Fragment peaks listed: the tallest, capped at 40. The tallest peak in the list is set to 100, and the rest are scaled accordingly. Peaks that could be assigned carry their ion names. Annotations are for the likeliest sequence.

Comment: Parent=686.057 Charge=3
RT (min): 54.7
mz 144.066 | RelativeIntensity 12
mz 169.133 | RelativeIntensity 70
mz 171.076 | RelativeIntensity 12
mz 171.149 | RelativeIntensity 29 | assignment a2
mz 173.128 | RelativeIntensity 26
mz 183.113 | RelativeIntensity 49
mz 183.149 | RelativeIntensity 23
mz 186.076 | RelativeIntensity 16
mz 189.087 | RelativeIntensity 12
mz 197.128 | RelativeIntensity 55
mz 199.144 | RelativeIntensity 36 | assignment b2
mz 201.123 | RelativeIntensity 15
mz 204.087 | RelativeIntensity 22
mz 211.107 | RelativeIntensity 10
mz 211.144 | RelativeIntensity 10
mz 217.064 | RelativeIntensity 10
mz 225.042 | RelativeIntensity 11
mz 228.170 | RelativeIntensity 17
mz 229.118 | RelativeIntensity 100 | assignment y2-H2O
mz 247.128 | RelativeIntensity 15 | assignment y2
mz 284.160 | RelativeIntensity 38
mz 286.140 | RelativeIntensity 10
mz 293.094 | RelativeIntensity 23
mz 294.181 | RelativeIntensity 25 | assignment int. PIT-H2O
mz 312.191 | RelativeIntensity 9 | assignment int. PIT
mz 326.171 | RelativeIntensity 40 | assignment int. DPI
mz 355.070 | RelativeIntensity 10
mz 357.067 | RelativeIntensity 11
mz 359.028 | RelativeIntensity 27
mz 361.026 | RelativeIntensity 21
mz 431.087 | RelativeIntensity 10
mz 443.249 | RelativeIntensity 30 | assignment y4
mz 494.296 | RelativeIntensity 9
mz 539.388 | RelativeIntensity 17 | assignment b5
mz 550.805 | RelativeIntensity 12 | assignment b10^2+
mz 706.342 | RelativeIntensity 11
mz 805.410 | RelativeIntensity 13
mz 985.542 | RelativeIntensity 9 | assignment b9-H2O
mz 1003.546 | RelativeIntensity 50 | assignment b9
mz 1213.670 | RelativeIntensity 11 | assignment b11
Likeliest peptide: VVVKLFDSDPITVTVPVEV
Confidence in the match: fairly confident, 90%
Mods: none
Chemical formula: C96H158N20O29
Calculated monoisotopic mass: 2055.1504 Da
Explained intensity: 41%
Bonds covered: 7 of 18
Source protein: Clusterin (CLU, P10909)
Position in protein: 405-423
Organism: Homo sapiens

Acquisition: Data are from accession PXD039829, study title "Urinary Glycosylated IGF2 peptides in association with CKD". Derived from Homo sapiens. Sample details: material: urine; method: CE-MS/MS, Orbitrap Velos, positive mode, HCD. The peptides were not produced by a protease digestion step.